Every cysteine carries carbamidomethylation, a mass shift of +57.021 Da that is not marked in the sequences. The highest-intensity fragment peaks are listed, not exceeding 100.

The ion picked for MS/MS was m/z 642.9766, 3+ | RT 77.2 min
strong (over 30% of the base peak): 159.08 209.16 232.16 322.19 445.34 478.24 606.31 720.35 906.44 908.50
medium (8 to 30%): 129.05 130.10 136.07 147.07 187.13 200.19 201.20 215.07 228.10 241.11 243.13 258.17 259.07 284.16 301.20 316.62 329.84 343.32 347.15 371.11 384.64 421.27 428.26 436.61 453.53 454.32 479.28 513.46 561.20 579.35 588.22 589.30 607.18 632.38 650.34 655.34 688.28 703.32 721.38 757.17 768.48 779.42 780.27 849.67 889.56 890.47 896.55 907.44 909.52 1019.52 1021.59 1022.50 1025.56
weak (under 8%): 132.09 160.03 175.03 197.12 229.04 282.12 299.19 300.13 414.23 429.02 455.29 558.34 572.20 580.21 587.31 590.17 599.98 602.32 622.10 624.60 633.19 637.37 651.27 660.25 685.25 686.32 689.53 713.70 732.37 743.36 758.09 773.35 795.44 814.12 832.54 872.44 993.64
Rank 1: AHIVGTAEEIWNQMDGR (firm)
Modifications: none
Calculated mass: 1925.9054 Da
Precursor mass error: +1.3 ppm
Explained intensity: 57%
Cleavages seen: 13 of 16
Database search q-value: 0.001
Precursor neutral mass: 1925.908 Da
Stretches of unproven order: A1-H2, G5-T6, G16-R17
Peak identities: 720.35 is y6; 159.08 is Imm-W; 906.44 is y7; 908.50 is b9; 232.16 is y2; 478.24 is y4; 606.31 is y5; 322.19 is b3; 209.16 is b2; 779.42 is b8; 907.44 is y7+i; 347.15 is y3; 1021.59 is b10; 721.38 is y6+i; 579.35 is b6; 650.34 is b7; 703.32 is y6-NH3; 421.27 is b4; 589.30 is y5-NH3; 632.38 is b7-H2O; 1022.50 is b10+i; 780.27 is b8+i; 479.28 is y4+i; 909.52 is b9+i; 607.18 is y5+i; 1019.52 is y8; 651.27 is b7+i; 580.21 is b6+i; 633.19 is b7-H2O+i; 590.17 is y5-NH3+i

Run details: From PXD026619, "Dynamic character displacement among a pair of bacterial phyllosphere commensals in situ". The study covers Rhizobium sp. Leaf68 and Sphingomonas sp. Leaf257. Digested with trypsin. Tandem mass spectra were obtained on Orbitrap Fusion by means of HCD fragmentation. Fragments were measured at unit resolution, so match them within 0.5 m/z.